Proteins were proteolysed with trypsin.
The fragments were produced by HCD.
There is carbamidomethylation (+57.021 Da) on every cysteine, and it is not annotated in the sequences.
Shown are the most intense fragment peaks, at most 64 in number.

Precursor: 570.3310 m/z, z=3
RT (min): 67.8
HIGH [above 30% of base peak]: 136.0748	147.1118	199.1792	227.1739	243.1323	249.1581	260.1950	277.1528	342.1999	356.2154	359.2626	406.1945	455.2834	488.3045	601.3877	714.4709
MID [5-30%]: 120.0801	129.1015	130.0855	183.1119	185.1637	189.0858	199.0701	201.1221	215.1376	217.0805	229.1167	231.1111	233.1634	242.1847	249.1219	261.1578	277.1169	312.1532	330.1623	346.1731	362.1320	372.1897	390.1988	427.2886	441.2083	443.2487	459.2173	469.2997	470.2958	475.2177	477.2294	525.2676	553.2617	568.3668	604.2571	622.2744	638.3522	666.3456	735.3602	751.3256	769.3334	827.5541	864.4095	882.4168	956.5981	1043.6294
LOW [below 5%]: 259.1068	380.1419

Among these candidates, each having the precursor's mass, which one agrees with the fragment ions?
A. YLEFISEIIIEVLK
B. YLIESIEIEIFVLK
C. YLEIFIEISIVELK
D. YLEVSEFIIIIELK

Option A: YLEFISEIIIEVLK.

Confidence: 99%
Interpreted peaks: 120.0801 immonium F, 129.1015 y(1)-H2O, 130.0855 y(1)-NH3, 136.0748 immonium Y, 147.1118 y(1), 183.1119 int IS-H2O, 189.0858 int SE-CO, 199.0701 int SE-H2O, 199.1792 int II-CO, 201.1221 int IS, 215.1376 int LE-CO, 217.0805 int SE, 227.1739 int II, 229.1167 int EV, 233.1634 int FI-CO, 242.1847 y(2)-H2O, 243.1323 int LE, 249.1219 int EF-CO, 249.1581 a(2), 259.1068 int EF-H2O, 260.1950 y(2), 261.1578 int FI, 277.1169 int EF, 277.1528 b(2), 312.1532 int ISE-H2O, 330.1623 int ISE, 342.1999 int IEV, 356.2154 int EII, 359.2626 y(3), 372.1897 int LEF-H2O, 390.1988 int LEF, 406.1945 b(3), 443.2487 int ISEI, 455.2834 int IIEV, 469.2997 int EIII, 470.2958 y(4)-H2O, 477.2294 int EFIS, 488.3045 y(4), 525.2676 a(4), 553.2617 b(4), 601.3877 y(5), 638.3522 a(5), 666.3456 b(5), 714.4709 y(6), 735.3602 b(6)-H2O, 827.5541 y(7), 864.4095 b(7)-H2O, 882.4168 b(7), 956.5981 y(8), 1043.6294 y(9)